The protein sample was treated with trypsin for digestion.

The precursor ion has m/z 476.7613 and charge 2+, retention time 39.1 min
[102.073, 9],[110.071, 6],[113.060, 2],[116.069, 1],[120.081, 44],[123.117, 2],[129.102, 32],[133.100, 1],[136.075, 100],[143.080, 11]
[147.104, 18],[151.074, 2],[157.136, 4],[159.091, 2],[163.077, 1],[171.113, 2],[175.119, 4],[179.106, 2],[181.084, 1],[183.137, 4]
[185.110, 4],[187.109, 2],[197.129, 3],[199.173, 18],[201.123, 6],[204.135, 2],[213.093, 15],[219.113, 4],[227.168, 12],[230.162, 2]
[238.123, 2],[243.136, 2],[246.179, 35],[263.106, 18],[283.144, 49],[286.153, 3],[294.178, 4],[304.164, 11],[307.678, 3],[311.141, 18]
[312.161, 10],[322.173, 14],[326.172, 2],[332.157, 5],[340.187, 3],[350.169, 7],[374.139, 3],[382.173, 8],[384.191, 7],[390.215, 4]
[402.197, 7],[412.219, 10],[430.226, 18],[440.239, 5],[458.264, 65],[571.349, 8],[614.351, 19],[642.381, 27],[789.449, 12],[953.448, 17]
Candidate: YFAIPDVK
Confidence: firm, 99%
Modified residues: none
Mass error: +1.6 ppm
Backbone bonds with an ion: 5 of 7
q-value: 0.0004
Measured neutral mass: 951.508 Da
Residues whose order the peaks leave open: P5-D6, V7-K8
Peak identities:
- Imm-F, 120.081
- y1-H2O, 129.102
- Imm-Y, 136.075
- FA internal, 219.113
- y2, 246.179
- a2, 283.144
- b2, 311.141
- IPD internal, 326.172
- b3, 382.173
- y4, 458.264
- y5, 571.349
- y6, 642.381
- y7, 789.449